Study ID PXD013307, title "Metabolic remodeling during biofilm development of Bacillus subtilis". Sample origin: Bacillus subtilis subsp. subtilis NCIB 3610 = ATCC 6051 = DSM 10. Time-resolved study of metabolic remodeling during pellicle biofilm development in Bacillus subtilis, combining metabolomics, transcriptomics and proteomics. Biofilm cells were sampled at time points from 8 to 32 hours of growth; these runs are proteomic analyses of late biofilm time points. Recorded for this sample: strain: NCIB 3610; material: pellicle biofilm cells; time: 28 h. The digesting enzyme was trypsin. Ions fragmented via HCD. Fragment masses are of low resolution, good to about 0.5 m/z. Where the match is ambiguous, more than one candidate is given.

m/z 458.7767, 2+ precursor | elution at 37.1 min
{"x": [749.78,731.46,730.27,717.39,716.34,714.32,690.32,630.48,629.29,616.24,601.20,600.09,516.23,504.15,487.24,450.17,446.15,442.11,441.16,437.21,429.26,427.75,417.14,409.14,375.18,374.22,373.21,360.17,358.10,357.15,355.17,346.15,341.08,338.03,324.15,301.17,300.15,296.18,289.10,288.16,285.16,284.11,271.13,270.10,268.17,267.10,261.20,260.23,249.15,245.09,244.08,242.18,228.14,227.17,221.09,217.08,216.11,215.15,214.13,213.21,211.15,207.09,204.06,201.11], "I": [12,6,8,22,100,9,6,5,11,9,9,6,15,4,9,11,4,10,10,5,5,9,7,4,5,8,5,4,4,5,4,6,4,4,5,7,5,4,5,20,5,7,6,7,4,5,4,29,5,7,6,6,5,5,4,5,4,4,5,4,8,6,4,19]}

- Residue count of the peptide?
  Length: 8 residues.

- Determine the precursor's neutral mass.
  First m/z − 1.00728, then × 2: 915.539 Da.

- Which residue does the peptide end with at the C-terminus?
  Arginine, R.

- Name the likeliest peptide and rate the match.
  {"TVSLVEIR": 0.99}

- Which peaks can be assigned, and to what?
  417.14 [y3]; 516.23 [y4]; 716.34 [y6]; 201.11 [b2]; 260.23 [a3]; 288.16 [y2 or b3]; 629.29 [y5 or b6]; 717.39 [y6 isotope]

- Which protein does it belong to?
  Urease subunit beta (ureB, P71035), residues 78 to 85.